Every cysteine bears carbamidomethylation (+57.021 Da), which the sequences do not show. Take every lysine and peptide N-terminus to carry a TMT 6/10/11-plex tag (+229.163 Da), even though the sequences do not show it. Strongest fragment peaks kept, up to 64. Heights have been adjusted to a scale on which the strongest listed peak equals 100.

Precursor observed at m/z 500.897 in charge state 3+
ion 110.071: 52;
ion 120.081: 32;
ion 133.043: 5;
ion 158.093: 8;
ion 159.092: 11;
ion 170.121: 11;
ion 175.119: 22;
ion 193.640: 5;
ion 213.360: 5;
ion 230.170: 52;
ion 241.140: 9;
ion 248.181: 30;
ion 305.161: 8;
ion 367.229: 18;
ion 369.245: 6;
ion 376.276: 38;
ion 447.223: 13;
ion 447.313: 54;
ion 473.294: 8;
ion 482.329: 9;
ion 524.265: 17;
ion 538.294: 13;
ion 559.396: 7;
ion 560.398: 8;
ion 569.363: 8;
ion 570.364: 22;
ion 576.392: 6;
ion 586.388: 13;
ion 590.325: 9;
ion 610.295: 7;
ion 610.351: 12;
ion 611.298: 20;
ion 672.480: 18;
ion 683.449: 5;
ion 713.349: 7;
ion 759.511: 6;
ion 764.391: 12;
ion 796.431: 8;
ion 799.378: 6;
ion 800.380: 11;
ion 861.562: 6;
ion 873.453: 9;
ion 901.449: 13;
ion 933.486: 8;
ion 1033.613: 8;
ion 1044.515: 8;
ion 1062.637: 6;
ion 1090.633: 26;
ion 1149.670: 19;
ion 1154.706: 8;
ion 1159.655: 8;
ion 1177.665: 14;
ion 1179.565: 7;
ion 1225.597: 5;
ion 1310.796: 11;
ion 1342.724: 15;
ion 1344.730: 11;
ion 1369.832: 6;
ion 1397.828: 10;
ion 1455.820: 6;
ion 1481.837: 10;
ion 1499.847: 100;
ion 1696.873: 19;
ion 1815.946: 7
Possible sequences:
#1 GCVQDEFCTR	0.60
Measured neutral mass: 1499.669 Da
Marked peaks: 120.081 -> imm. F, 133.043 -> imm. C(cam), 158.093 -> y1-NH3, 175.119 -> y1, 230.170 -> tag ion, 447.223 -> b2

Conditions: The sample analysed here came from Homo sapiens. Experimental condition: material: esophageal biopsy; multiplexed: Barrett's esophagus, paired adjacent normal and non-Barrett's control biopsies. Protease used: trypsin. Data acquired on Q Exactive HF-X. Charge deconvolution was applied to those fragments whose charge was readable.